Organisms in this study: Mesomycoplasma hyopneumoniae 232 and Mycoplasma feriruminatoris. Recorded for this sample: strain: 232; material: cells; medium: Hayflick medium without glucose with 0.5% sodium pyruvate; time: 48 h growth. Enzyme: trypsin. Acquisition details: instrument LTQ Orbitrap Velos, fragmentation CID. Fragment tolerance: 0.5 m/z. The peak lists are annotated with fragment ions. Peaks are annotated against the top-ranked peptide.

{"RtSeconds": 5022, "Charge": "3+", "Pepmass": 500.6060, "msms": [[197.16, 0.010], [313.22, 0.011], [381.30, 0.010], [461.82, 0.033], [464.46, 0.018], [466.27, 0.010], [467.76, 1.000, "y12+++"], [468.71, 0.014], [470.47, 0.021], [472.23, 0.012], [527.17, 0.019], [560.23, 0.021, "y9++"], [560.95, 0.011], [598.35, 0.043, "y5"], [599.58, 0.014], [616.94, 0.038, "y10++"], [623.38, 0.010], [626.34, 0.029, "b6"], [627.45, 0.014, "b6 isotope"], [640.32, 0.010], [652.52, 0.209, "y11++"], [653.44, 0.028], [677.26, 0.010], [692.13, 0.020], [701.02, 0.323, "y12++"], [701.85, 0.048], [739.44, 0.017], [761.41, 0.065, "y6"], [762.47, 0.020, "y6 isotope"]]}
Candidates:
  VPALNMLYNSLHK (99%)
Modifications: none | Intensity explained: 84% | Bonds covered: 7 of 12 | Organism: Mesomycoplasma hyopneumoniae | Residues the ladder does not order: N5-M6, N9-K13